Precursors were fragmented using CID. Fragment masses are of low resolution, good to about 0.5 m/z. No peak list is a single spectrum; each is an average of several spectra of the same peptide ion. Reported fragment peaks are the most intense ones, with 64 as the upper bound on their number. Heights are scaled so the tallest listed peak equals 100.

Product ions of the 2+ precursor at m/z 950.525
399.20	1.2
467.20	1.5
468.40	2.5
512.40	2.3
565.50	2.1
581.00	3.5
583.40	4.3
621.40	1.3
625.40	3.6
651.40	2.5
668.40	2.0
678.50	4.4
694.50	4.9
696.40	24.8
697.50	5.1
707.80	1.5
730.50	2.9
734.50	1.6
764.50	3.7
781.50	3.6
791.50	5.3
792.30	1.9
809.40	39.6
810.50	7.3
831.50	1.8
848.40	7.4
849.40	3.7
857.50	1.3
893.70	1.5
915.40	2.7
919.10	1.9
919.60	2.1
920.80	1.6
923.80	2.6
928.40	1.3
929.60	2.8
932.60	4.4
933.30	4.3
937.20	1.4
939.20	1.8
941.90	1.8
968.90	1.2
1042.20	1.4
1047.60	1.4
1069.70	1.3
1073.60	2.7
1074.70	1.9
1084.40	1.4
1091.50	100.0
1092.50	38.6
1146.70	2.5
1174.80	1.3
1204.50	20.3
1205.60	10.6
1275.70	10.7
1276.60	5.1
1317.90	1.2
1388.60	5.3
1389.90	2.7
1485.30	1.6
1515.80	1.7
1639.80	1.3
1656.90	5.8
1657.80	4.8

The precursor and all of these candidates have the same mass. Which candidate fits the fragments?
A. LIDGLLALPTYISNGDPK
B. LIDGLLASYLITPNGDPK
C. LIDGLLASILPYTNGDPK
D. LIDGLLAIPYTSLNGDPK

It is D, LIDGLLAIPYTSLNGDPK. Counting the matched b and y ions gives 14 for A, 11 for B, 11 for C and 16 for D.

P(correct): 99%
Labelled peaks: 1091.50 is y10 | 809.40 is b8 | 1092.50 is y10 isotope | 696.40 is b7 | 1204.50 is y11 | 1275.70 is y12 | 1205.60 is y11 isotope | 810.50 is b8 isotope | 1388.60 is y13 | 791.50 is b8-18 | 1276.60 is y12 isotope | 697.50 is b7 isotope | 678.50 is b7-18 | 781.50 is a8 | 730.50 is y7 | 1073.60 is y10-18 | 512.40 is b5 | 1074.70 is y10-18 isotope